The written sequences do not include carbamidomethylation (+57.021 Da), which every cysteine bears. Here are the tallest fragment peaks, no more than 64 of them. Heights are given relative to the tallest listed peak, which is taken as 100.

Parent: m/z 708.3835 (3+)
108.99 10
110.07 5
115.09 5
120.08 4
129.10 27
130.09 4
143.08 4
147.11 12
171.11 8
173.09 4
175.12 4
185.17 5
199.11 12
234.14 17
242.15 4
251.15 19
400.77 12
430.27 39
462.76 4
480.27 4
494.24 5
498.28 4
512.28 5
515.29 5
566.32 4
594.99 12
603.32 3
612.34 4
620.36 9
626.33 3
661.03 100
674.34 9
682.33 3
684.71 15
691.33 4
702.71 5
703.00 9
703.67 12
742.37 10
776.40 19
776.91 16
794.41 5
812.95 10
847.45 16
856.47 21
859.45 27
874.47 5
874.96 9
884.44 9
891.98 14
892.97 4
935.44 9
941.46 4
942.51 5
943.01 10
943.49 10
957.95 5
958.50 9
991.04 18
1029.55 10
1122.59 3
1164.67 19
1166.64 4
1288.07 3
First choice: AAPTASGKAEPLAVGKEDPVSK
Probability correct: 99%
Chemical formula: C92H155N25O32
Bond coverage: 14 of 21
Protein: G protein-regulated inducer of neurite outgrowth 1 (GPRIN1, Q7Z2K8)
Fragment matches:
- 661.03: y20+++
- 430.27: y4
- 859.45: y8
- 129.10: y1-H2O
- 856.47: y17++
- 991.04: y20++
- 234.14: y2
- 847.45: b18++
- 684.71: y21+++
- 891.98: y18++
- 147.11: y1
- 943.01: y19++ isotope
- 1029.55: y10
- 812.95: y16++
- 958.50: y9
- 884.44: b10
- 620.36: y12++
- 674.34: y6
- 515.29: y10++
- 702.71: parent-NH3+++
- 115.09: a2
- 942.51: y19++
- 143.08: b2
- 130.09: y1-NH3

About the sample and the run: The sample was sourced from Homo sapiens. Sample conditions: strain: HCC1143; material: cells; extract: HLA class I bound peptides (immunoprecipitation); method: Q Exactive. The fragmentation method was HCD.